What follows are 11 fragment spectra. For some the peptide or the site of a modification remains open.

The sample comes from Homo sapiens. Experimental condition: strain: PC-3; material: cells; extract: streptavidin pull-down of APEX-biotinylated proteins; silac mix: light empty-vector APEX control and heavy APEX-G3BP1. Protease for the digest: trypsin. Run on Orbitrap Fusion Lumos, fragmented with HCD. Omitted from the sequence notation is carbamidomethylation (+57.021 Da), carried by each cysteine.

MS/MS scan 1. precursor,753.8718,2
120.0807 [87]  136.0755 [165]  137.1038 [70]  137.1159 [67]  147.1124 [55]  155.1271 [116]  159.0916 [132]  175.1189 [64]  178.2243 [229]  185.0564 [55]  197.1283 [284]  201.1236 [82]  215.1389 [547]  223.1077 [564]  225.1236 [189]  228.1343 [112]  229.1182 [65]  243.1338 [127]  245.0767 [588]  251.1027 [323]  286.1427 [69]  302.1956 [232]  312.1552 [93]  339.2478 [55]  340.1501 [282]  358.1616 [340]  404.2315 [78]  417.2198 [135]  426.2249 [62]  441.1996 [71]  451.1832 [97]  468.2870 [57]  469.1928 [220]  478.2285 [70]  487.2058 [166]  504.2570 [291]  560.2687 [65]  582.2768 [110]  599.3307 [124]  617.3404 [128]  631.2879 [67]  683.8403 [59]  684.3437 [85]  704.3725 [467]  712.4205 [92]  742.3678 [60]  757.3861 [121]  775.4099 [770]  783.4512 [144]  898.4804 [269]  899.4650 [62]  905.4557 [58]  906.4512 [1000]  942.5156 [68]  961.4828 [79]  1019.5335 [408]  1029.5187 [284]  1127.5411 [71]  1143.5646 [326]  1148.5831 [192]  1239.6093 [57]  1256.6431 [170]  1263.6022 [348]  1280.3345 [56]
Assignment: SYLNMDAIMEAIK[Label:13C(6)15N(2)]
Probability: 0.99
Fragment ions:
- 136.0755: imm. Y
- 137.1159: y1-H2O
- 155.1271: y1
- 223.1077: a2
- 251.1027: b2
- 339.2478: y3
- 468.2870: y4
- 478.2285: b4
- 599.3307: y5
- 712.4205: y6
- 783.4512: y7
- 898.4804: y8
- 1029.5187: y9
- 1143.5646: y10
- 1239.6093: y11-NH3
- 1256.6431: y11

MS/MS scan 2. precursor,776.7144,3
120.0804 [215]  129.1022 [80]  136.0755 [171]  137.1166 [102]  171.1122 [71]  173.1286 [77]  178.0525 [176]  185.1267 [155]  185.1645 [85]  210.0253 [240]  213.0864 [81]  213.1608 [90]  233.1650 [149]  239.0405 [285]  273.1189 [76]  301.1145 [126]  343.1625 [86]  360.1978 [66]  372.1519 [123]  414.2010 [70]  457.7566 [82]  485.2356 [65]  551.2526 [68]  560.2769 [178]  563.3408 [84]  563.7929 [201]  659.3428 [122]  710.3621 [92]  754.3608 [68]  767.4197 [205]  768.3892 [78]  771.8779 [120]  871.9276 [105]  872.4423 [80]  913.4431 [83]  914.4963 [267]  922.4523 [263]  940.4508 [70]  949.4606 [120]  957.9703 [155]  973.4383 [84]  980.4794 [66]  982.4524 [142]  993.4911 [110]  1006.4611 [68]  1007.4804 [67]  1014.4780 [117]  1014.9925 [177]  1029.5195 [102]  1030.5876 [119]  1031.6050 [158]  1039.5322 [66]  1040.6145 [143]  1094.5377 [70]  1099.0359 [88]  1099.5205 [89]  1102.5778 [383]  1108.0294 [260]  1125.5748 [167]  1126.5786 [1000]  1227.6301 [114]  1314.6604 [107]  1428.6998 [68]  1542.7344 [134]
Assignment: IGGDAATTVNNSTPDFGFGGQK[Label:13C(6)15N(2)]R[Label:13C(6)15N(4)]
Probability: 0.99
Fragment ions:
- 120.0804: imm. F
- 171.1122: b2
- 185.1267: y1
- 213.0864: PD internal
- 301.1145: GGDA internal
- 343.1625: b4
- 414.2010: b5
- 457.7566: y8^2
- 485.2356: b6
- 563.3408: y5
- 563.7929: y10^2
- 767.4197: y7
- 768.3892: b9-H2O
- 771.8779: y14^2
- 871.9276: y16^2
- 913.4431: y17-H2O^2
- 914.4963: y8
- 922.4523: y17^2
- 949.4606: y18-NH3^2
- 957.9703: y18^2
- 993.4911: y19^2
- 1014.4780: b11
- 1029.5195: y9
- 1099.0359: y22-H2O^2
- 1099.5205: y22-NH3^2
- 1108.0294: y22^2
- 1126.5786: y10
- 1227.6301: y11
- 1314.6604: y12
- 1428.6998: y13
- 1542.7344: y14

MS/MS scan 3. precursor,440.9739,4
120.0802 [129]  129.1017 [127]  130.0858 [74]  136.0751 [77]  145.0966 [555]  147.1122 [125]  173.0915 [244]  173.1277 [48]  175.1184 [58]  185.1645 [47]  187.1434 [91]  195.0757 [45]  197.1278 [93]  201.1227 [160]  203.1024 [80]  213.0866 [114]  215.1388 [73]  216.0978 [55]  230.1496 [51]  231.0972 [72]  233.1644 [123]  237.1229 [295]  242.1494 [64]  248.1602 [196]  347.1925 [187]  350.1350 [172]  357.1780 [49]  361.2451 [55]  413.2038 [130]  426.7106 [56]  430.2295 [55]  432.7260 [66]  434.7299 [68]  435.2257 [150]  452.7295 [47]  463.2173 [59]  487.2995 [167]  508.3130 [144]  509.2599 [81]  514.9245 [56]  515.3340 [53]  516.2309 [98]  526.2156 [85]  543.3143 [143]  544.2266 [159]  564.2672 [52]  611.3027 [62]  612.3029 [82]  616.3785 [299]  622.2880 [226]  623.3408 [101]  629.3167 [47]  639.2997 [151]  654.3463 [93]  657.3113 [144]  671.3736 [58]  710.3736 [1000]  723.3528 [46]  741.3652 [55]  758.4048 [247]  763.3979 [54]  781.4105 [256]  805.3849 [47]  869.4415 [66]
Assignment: GEEVTLSNPKGSQEGTK
Probability: 0.25
Alternatives: QSVFKDFYELEPEK with an M+2 precursor 0.10; other 0.65
Different peptides fit this precursor.
Fragment ions (best match):
- 129.1017: y1-H2O
- 130.0858: y1-NH3
- 147.1122: y1
- 230.1496: y2-H2O
- 248.1602: y2
- 516.2309: b5
- 611.3027: b6-H2O
- 629.3167: b6

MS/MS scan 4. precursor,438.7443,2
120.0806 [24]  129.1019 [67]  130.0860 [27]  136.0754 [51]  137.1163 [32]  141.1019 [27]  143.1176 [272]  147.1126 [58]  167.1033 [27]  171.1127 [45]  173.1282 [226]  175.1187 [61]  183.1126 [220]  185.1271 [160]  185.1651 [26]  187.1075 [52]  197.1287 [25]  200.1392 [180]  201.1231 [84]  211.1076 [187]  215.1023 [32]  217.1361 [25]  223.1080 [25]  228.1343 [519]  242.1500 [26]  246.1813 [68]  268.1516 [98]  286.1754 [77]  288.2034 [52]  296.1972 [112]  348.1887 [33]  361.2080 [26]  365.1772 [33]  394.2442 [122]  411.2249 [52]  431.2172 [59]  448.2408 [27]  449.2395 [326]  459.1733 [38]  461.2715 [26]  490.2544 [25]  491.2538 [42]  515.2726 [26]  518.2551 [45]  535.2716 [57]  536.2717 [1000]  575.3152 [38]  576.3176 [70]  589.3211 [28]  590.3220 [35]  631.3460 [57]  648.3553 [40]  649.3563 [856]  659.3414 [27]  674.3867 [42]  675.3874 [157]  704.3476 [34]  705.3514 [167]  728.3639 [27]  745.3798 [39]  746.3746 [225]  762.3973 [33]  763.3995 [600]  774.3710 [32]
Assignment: LNISYTR[Label:13C(6)15N(4)]
Probability: 0.99
Fragment ions:
- 136.0754: imm. Y
- 173.1282: IS-CO internal
- 183.1126: IS-H2O internal
- 185.1271: y1
- 200.1392: a2
- 201.1231: IS internal
- 211.1076: b2-NH3
- 228.1343: b2
- 286.1754: y2
- 411.2249: b4-NH3
- 449.2395: y3
- 536.2717: y4
- 631.3460: y5-H2O
- 649.3563: y5
- 746.3746: y6-NH3
- 763.3995: y6

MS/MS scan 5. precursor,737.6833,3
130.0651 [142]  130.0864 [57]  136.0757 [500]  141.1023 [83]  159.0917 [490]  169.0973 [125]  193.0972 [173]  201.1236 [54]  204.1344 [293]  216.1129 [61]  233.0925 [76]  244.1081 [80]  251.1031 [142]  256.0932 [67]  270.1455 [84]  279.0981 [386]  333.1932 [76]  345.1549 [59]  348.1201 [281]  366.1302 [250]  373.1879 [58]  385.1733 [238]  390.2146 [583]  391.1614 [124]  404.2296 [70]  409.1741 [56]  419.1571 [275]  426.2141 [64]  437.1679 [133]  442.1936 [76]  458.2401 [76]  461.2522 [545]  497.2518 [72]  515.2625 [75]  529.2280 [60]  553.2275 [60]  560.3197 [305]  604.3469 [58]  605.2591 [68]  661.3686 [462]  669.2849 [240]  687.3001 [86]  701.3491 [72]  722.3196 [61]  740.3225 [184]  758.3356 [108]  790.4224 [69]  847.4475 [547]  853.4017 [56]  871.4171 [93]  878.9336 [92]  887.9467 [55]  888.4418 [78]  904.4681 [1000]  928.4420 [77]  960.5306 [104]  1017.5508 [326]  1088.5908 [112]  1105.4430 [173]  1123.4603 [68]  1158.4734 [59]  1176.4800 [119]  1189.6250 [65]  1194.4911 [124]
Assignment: not identified

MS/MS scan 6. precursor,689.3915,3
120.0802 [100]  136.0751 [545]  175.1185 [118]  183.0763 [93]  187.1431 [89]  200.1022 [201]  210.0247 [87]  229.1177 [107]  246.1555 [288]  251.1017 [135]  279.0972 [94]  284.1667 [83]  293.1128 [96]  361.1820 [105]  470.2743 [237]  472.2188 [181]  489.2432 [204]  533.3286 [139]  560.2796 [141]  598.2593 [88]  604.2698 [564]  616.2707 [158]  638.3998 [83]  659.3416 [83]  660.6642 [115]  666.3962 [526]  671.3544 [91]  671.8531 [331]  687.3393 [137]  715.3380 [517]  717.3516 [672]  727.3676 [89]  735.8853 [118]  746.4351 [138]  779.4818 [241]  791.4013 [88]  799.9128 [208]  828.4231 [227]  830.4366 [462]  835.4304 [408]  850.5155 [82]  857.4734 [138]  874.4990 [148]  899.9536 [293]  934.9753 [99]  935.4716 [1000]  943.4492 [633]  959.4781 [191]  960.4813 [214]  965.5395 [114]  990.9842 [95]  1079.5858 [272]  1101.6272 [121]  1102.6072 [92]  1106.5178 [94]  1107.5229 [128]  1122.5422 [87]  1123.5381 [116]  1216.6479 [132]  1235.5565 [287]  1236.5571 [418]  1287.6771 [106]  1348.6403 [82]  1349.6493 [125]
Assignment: R[Label:13C(6)15N(4)]FGVPVIADGGIQNVGHIAK[Label:13C(6)15N(2)]
Probability: 0.99
Fragment ions:
- 120.0802: imm. F
- 284.1667: b5^2
- 470.2743: b4
- 533.3286: y5
- 638.3998: a6
- 666.3962: b6
- 746.4351: y7
- 779.4818: b7
- 850.5155: b8
- 857.4734: y8-NH3
- 874.4990: y8
- 965.5395: b9
- 1079.5858: b11
- 1101.6272: y11
- 1216.6479: y12
- 1287.6771: y13

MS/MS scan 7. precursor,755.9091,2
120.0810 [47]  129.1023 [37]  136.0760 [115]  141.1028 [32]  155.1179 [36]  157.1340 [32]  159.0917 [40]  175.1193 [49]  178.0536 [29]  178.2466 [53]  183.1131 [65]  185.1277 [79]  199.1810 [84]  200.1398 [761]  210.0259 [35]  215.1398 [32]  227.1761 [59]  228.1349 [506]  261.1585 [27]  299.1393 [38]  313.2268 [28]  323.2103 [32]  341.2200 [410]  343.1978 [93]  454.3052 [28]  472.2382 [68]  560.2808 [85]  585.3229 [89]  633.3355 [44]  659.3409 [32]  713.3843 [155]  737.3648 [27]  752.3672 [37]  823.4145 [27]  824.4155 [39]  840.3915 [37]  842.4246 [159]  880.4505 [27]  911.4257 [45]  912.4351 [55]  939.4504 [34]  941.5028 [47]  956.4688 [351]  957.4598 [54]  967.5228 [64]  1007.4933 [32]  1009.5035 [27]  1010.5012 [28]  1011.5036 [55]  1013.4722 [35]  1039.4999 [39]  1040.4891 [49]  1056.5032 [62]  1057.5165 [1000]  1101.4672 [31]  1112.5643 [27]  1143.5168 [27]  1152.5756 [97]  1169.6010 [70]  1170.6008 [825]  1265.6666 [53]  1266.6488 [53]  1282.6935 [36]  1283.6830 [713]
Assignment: NILLTNEQLESAR[Label:13C(6)15N(4)]
Probability: 0.99
Fragment ions:
- 185.1277: y1
- 199.1810: IL-CO internal
- 200.1398: a2
- 215.1398: LT internal
- 227.1761: IL internal
- 228.1349: b2
- 313.2268: a3
- 323.2103: b3-H2O
- 341.2200: b3
- 343.1978: y3
- 454.3052: b4
- 472.2382: y4
- 585.3229: y5
- 633.3355: y11-H2O^2
- 713.3843: y6
- 824.4155: y7-H2O
- 842.4246: y7
- 939.4504: y8-NH3
- 956.4688: y8
- 1039.4999: y9-H2O
- 1040.4891: y9-NH3
- 1057.5165: y9
- 1170.6008: y10
- 1265.6666: y11-H2O
- 1266.6488: y11-NH3
- 1283.6830: y11

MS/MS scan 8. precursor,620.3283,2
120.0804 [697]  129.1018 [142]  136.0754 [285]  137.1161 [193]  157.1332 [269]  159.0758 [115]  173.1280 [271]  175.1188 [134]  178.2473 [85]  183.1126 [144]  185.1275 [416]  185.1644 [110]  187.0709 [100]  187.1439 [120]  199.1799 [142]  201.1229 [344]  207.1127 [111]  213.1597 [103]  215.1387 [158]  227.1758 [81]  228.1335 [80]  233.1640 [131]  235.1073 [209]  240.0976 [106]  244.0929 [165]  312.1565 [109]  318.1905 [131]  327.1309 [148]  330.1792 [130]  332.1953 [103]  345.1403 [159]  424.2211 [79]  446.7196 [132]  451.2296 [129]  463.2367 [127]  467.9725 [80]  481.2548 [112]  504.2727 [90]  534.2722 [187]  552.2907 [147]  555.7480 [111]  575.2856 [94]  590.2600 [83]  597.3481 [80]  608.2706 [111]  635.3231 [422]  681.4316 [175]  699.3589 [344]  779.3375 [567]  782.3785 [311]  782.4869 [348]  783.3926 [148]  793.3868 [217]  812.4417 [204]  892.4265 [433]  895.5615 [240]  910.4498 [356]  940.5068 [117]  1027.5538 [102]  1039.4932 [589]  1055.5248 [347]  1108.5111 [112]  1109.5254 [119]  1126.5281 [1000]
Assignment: LADQIFAYYK[Label:13C(6)15N(2)]
Probability: 0.99
Fragment ions:
- 120.0804: imm. F
- 136.0754: imm. Y
- 137.1161: y1-H2O
- 157.1332: a2
- 185.1275: b2
- 318.1905: y2
- 332.1953: IFA internal
- 481.2548: y3
- 552.2907: y4
- 699.3589: y5
- 812.4417: y6
- 940.5068: y7
- 1055.5248: y8
- 1109.5254: y9-NH3

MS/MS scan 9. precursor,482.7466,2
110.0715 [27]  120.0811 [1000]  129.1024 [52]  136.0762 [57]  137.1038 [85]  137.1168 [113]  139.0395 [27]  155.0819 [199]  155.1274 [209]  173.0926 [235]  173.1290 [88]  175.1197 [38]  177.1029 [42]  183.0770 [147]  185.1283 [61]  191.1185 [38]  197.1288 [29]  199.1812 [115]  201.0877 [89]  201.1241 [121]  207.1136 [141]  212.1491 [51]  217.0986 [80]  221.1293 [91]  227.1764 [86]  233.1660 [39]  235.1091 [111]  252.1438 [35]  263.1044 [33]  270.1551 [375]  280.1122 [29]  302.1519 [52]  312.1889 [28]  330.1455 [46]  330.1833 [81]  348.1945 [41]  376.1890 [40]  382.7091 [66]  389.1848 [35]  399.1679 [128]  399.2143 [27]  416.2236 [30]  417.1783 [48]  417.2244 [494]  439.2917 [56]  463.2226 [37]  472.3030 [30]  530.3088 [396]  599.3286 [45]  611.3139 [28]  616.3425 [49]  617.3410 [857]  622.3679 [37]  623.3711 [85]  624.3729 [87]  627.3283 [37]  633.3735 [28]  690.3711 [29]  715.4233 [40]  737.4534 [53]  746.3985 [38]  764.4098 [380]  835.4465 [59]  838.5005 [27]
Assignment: EAFSLFDK[Label:13C(6)15N(2)]
Probability: 0.99
Fragment ions:
- 120.0811: imm. F
- 137.1168: y1-H2O
- 155.1274: y1
- 173.0926: a2
- 173.1290: SL-CO internal
- 183.0770: b2-H2O
- 201.0877: b2
- 201.1241: SL internal
- 207.1136: FS-CO internal
- 217.0986: FS-H2O internal
- 235.1091: FS internal
- 252.1438: y2-H2O
- 263.1044: FD internal
- 270.1551: y2
- 330.1455: b3-H2O
- 330.1833: FSL-H2O internal
- 348.1945: FSL internal
- 376.1890: LFD internal
- 382.7091: y6^2
- 399.2143: y3-H2O
- 417.1783: b4-H2O
- 417.2244: y3
- 463.2226: SLFD internal
- 530.3088: y4
- 599.3286: y5-H2O
- 617.3410: y5
- 746.3985: y6-H2O
- 764.4098: y6
- 835.4465: y7

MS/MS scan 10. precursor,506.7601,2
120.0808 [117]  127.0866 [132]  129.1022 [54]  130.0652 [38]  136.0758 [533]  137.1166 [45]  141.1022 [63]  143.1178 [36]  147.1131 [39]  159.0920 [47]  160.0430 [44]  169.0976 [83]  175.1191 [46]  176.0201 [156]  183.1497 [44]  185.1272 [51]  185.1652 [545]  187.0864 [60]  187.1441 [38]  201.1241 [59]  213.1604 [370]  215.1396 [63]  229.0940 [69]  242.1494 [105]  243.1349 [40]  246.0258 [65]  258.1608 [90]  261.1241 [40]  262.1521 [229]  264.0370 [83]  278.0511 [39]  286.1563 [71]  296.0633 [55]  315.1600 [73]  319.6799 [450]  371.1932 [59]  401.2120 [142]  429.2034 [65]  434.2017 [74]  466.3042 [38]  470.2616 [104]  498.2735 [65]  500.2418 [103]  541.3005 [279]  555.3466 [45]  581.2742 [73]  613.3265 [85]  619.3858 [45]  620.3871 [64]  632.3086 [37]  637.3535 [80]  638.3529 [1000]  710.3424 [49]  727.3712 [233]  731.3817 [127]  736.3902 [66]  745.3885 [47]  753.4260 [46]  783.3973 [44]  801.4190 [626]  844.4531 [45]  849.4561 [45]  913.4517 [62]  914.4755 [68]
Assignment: VWNLANCK[Label:13C(6)15N(2)]
Probability: 0.90
Fragment ions:
- 137.1166: y1-H2O
- 159.0920: imm. W
- 258.1608: a2
- 286.1563: b2
- 315.1600: y2
- 429.2034: y3
- 500.2418: y4
- 613.3265: y5
- 710.3424: y6-NH3
- 727.3712: y6
- 913.4517: y7

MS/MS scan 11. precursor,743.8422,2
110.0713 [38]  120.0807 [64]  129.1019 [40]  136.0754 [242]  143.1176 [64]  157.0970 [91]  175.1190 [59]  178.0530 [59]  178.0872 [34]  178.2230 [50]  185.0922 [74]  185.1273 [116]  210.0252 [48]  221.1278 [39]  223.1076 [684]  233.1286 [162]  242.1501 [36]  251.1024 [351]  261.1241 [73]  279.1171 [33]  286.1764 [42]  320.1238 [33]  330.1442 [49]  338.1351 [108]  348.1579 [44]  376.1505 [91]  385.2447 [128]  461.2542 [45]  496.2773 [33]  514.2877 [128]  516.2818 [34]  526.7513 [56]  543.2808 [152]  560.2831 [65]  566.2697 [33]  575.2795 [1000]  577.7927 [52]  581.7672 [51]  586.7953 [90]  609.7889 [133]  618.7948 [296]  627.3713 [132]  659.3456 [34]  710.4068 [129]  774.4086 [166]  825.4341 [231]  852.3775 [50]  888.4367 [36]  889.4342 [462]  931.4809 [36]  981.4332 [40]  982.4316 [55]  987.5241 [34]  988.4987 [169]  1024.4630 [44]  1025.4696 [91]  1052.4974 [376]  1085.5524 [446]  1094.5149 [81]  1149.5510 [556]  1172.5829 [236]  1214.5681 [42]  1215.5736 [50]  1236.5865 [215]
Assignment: SYSPYDM[Oxidation]LESIR[Label:13C(6)15N(4)]
Probability: 0.99
Fragment ions:
- 136.0754: imm. Y
- 157.0970: SP-CO internal
- 185.0922: SP internal
- 185.1273: y1
- 223.1076: a2
- 233.1286: PY-CO internal
- 251.1024: b2
- 261.1241: PY internal
- 320.1238: b3-H2O
- 330.1442: YSP-H2O internal
- 338.1351: b3
- 348.1579: YSP internal
- 376.1505: PYD internal
- 385.2447: y3
- 496.2773: y4-H2O
- 514.2877: y4
- 526.7513: y8^2
- 543.2808: y9-CH4SO^2
- 566.2697: y9-H2O^2
- 575.2795: y9^2
- 586.7953: y10-CH4SO^2
- 609.7889: y10-H2O^2
- 618.7948: y10^2
- 627.3713: y5
- 710.4068: y6-CH4SO
- 774.4086: y6
- 825.4341: y7-CH4SO
- 889.4342: y7
- 988.4987: y8-CH4SO
- 1052.4974: y8
- 1085.5524: y9-CH4SO
- 1149.5510: y9
- 1172.5829: y10-CH4SO
- 1236.5865: y10